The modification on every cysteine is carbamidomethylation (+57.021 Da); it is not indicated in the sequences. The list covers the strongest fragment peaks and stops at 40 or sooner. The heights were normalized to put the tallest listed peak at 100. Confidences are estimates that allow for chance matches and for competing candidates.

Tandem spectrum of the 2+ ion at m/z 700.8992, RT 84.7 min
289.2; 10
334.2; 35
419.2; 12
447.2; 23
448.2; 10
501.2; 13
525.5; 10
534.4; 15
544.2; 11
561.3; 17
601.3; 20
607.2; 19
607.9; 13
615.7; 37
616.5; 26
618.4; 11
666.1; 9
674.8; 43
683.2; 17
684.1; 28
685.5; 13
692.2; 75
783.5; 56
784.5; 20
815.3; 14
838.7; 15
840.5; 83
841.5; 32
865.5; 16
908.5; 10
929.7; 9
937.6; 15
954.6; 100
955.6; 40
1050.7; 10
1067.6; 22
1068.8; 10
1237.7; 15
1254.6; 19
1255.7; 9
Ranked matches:
1) GLYINGPANQLLK: 50%
2) GLYINGPANQLIK: 50%
The sequence fits with Ile and with Leu.
Precursor neutral mass: 1399.784 Da
Identified fragments, assuming the first:
289.2; 10 = ?
334.2; 35 = b3+
419.2; 12 = ?
447.2; 23 = b4+
448.2; 10 = ?
501.2; 13 = ?
525.5; 10 = ?
534.4; 15 = y10++
544.2; 11 = b5-NH3+
561.3; 17 = b5+
601.3; 20 = b6-NH3+
607.2; 19 = ?
607.9; 13 = ?
615.7; 37 = y11++
616.5; 26 = ?
618.4; 11 = b6+
666.1; 9 = ?
674.8; 43 = ?
683.2; 17 = ?
684.1; 28 = ?
685.5; 13 = ?
692.2; 75 = p-H2O++
783.5; 56 = y7+
784.5; 20 = y7+ M+1
815.3; 14 = ?
838.7; 15 = ?
840.5; 83 = y8+
841.5; 32 = y8+ M+1
865.5; 16 = ?
908.5; 10 = ?
929.7; 9 = ?
937.6; 15 = y9-NH3+
954.6; 100 = y9+
955.6; 40 = y9+ M+1
1050.7; 10 = ?
1067.6; 22 = y10+
1068.8; 10 = y10+ M+1
1237.7; 15 = b12-NH3+
1254.6; 19 = b12+
1255.7; 9 = b12+ M+1

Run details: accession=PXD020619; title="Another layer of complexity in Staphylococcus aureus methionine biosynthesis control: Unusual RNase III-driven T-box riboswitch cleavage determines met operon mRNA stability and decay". Sample source (organism): Staphylococcus aureus subsp. aureus str. Newman. Sample details: strain: Newman; material: cells; medium: chemically defined medium without methionine; treatment: methionine addition after methionine deprivation; dose: 10 mM methionine; time: 240 min after methionine addition; method: Orbitrap Elite, label-free. The digestion used trypsin. Fragmentation | CID. Fragments were measured at unit resolution, so match them within 0.5 m/z.